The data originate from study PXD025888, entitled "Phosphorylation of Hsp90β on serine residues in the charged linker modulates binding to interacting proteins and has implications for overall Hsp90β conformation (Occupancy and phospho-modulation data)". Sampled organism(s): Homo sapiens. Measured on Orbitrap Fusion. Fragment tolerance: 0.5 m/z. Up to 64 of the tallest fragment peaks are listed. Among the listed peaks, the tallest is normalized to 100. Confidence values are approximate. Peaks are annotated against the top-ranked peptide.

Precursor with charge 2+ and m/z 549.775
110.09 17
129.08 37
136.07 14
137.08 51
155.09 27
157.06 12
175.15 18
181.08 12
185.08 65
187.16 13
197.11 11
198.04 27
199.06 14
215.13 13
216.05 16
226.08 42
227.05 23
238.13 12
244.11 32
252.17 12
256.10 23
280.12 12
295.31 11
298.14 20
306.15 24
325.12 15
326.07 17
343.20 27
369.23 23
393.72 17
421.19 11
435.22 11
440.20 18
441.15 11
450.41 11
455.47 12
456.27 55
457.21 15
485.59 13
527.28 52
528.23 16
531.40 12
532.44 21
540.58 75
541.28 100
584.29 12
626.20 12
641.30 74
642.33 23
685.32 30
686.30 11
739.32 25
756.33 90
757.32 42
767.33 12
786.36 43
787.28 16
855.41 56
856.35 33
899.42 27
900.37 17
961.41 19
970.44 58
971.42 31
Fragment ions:
185.08	y1+ +R[Label:13C(6)15N(4)]
256.10	y2+ +A
369.23	y3+ +L
456.27	y4+ +S
527.28	y5+ +A
641.30	y6+ +N
756.33	y7+ +D
855.41	y8+ +V
970.44	y9+ +D
244.11	b2+ +QD
343.20	b3+ +V
238.13	y2-H2O+
739.32	y7-NH3+
226.08	b2-H2O+
325.12	b3-H2O+
326.07	b3-NH3+
440.20	b4-H2O+
626.20	b6-NH3+
216.05	a2+
540.58	parent-H2O++
457.21	y4+ M+1
528.23	y5+ M+1
642.33	y6+ M+1
757.32	y7+ M+1
856.35	y8+ M+1
971.42	y9+ M+1
Potential peptides:
1. QDVDNASLAR[Label:13C(6)15N(4)] (very high)
Theoretical neutral mass: 1097.5341 Da
Explained intensity: 55%
Cleavages seen: 9 of 9
From protein: Vimentin (VIM, P08670)
Species: Homo sapiens
Precursor neutral mass: 1097.535 Da
Order not fixed by the main ion series: none